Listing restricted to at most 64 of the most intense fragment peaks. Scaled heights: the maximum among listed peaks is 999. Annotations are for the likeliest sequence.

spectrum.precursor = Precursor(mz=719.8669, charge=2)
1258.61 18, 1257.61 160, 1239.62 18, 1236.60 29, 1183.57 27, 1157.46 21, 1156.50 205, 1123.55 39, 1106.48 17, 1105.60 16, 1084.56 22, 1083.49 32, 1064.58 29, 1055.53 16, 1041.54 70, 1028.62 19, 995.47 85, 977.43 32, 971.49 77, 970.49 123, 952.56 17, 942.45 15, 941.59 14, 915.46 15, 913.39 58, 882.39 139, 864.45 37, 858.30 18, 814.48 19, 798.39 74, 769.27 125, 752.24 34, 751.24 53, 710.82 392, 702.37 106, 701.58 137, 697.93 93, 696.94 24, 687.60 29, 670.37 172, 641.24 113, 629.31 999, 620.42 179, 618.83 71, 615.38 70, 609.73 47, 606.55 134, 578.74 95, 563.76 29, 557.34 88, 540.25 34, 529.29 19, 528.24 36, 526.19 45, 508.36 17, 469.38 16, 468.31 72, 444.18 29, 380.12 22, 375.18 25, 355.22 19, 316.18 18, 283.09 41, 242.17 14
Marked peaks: 283.09 -> y(2) +TY | 526.19 -> y(4) +KD | 641.24 -> y(5) +D | 769.27 -> y(6) +Q | 882.39 -> y(7) +L | 995.47 -> y(8) +L | 1123.55 -> y(9) +Q | 1236.60 -> y(10) +L | 618.83 -> y(10)²⁺ | 316.18 -> b(3) +AML | 444.18 -> b(4) +Q | 557.34 -> b(5) +L | 670.37 -> b(6) +L | 798.39 -> b(7) +Q | 913.39 -> b(8) +D | 1041.54 -> b(9) +K | 1156.50 -> b(10) +D | 578.74 -> b(10)²⁺ | 1257.61 -> b(11) +T | 629.31 -> b(11)²⁺ | 380.12 -> y(3)-H2O | 751.24 -> y(6)-H2O | 864.45 -> y(7)-H2O | 977.43 -> y(8)-H2O | 540.25 -> b(5)-NH3 | 1239.62 -> b(11)-H2O | 620.42 -> b(11)-H2O²⁺ | 710.82 -> precursor-H2O²⁺ | 1157.46 -> b(10) 13C | 1258.61 -> b(11) 13C
ID: AMLQLLQDKDTY, 99%
Modified residues: none
Calculated mass: 1437.7174 Da
Mass error: +1.3 ppm
Intensity explained: 71%
Bond coverage: 10 of 11
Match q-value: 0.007
Taxon: Homo sapiens
Observed mass: 1437.719 Da
Specificity: one end was not made by the enzyme

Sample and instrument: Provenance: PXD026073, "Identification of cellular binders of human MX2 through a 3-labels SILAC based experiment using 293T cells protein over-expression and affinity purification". The sample was obtained from Homo sapiens. SILAC-labelled 293T cells transfected with tagged constructs; streptavidin affinity purification; pooled samples on SDS-PAGE, in-gel trypsin digestion; nanoLC C18 reversed phase, Orbitrap Velos Pro, data-dependent Top20 CID. Recorded for this sample: strain: 293T; material: cell lysate; extract: streptavidin affinity purification. Cleaved with trypsin. The mass spectrometer used for acquisition was LTQ Orbitrap Velos. MS2 resolution: low (0.5 m/z tolerance).